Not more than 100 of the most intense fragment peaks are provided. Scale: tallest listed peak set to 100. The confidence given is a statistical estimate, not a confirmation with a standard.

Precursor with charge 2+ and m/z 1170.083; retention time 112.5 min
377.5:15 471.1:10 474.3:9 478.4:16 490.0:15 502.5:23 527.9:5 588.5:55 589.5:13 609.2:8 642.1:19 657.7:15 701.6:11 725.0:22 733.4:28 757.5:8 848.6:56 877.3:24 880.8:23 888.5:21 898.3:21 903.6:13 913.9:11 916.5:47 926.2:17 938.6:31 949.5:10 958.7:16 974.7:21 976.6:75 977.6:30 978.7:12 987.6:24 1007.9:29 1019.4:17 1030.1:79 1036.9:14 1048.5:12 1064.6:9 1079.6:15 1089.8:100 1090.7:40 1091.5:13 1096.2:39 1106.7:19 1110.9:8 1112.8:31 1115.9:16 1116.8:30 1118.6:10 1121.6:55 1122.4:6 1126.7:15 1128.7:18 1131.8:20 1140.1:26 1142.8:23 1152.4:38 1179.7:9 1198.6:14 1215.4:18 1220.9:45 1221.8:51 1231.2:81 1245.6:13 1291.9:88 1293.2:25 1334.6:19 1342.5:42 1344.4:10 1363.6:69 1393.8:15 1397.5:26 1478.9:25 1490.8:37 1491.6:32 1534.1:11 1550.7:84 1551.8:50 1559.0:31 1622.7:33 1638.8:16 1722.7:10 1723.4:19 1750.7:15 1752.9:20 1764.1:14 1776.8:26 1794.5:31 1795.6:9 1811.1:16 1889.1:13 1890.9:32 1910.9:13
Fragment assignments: 588.5 = y6, 701.6 = y7 +I, 848.6 = y8 +F, 976.6 = y9 +Q, 1089.8 = y10 +L, 1220.9 = y11 +M, 1291.9 = y12 +A, 1550.7 = y14 +QM, 916.5 = b9, 1118.6 = b11 +MA, 1490.8 = b14 +MLQ, 958.7 = y9-H2O, 1110.9 = y21-H2O^2, 888.5 = a9, 1019.4 = y19^2 or a10, 589.5 = y6 M+1, 977.6 = y9 M+1, 1090.7 = y10 M+1, 1491.6 = b14 M+1, 1551.8 = y14 M+1
Peptide call: VAMQDATAQMAMLQFISSGLPK as its M+1 isotope (leaning, 80%) or VAMQDATAQ[Deamidated]MAMLQFISSGLPK (doubtful, 5%)
Either deamidation, or the instrument picked a heavier isotope.
Neutral mass: 2338.151 Da (M+1 peak)

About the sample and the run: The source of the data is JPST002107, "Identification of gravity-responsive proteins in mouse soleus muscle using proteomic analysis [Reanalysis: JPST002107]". Organism: Mus musculus. Peptides were produced with trypsin as the protease. The mass spectrometer used was LTQ Orbitrap Elite, with CID as the fragmentation method. Expect fragment mass errors of up to 0.5 m/z.